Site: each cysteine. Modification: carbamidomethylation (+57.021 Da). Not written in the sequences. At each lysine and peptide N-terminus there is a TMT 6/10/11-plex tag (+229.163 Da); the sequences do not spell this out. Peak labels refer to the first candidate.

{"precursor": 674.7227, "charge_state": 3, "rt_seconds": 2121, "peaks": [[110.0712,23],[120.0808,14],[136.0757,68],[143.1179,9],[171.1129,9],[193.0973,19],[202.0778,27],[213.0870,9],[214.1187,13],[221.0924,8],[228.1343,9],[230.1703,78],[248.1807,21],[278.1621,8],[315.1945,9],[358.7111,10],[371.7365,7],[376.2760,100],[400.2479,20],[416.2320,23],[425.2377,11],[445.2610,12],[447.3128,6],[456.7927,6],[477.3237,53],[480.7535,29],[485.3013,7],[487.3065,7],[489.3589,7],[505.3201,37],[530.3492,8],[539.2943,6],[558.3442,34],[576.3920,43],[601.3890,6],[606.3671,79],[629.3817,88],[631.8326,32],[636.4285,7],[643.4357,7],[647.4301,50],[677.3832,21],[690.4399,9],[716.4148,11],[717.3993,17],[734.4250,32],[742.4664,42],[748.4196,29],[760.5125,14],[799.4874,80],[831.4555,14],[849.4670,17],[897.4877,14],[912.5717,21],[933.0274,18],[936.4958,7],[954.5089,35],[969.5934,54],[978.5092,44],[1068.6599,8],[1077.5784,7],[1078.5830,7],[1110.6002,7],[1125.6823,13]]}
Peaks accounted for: y1+ +K = 376.28, y2+ +T = 477.32, y3+ +V = 576.39, y4+ +A = 647.43, y5+ +L = 760.51, b4+ = 677.38, b5+ +A = 748.42, b6+ +T = 849.47, b7+ +E = 978.51, b8+ +V = 1077.58, b6-H2O+ = 831.46, imm(F) = 120.08, tag ion = 230.17, b8+ isotope = 1078.58
Interpretation: QFTAATEVNALAVTK 99%
Chemical formula: C85[13C]8H154N20[15N]2O27
Calculated monoisotopic mass: 2021.1563 Da
Mass error: -4.9 ppm
Residues the ladder does not order: Q1-A4, N9-A10

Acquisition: Sample species: Chryseobacterium sp. P567. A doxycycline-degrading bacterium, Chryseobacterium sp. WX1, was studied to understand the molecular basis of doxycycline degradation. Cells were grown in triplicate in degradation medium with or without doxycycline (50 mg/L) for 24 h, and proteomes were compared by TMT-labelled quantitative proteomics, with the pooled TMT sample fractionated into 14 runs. Cells lysed in 8 M urea/1% SDS with sonication, BCA quantified, reduced, alkylated, digested; peptides TMT-labelled, pooled, fractionated by high-pH C18 UPLC; fractions analysed on Orbitrap Exploris 480. Conditions of this sample: strain: WX1; material: cells; time: 24 h; medium: doxycycline degradation medium. Protease used: trypsin. Fragmentation was carried out by HCD, with Orbitrap Exploris 480 as the instrument.